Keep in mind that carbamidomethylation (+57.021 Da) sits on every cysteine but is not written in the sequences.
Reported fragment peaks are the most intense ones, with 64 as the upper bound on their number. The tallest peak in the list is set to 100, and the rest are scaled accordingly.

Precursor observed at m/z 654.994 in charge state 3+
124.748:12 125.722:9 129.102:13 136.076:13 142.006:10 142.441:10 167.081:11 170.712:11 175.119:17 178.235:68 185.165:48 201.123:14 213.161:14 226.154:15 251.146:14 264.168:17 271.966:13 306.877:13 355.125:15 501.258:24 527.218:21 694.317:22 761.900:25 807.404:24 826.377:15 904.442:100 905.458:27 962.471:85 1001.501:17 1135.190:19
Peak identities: 136.076: immonium Y | 175.119: y1 | 501.258: y9(2+) | 694.317: y6 | 807.404: y7 | 904.442: y8 | 905.458: b8 | 962.471: b9 | 1001.501: y9
Assignment: GLNRYEATGPPLASTEMR - 0.90
Modified residues: none; Formula: C83H135N25O28S; Matched intensity: 46%; Source protein: Luciferin 4-monooxygenase (LOC113495820, A0A7E5VQG5); Residues: 390-407; Observed mass: 1961.960 Da

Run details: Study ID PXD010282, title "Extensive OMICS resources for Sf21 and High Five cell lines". The study covers Spodoptera frugiperda and Trichoplusia ni. Sample conditions: strain: High Five; material: cells; extract: tryptic peptides, high pH reversed-phase prefractionated; method: MaxQuant Andromeda peak list, HCD FTMS. Digestion of the proteins employed trypsin. Fragment m/z values are singly charged equivalents where a charge could be assigned, and as recorded otherwise.